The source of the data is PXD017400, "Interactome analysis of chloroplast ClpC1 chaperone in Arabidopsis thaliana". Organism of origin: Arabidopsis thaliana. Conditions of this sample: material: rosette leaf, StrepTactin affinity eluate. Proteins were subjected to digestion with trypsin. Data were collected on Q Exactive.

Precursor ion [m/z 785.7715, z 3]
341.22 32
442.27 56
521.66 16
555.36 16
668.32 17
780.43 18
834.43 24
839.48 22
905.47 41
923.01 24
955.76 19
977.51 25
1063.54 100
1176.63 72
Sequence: NIIPAIASTNAIISAAC(+57.02)ALETLK
Posterior probability: 60%
Not ruled out: other 40%
Observed mass: 2354.293 Da
Fragment assignments: 341.22 -> b3; 834.43 -> y7; 905.47 -> y8; 1063.54 -> y10; 1176.63 -> y11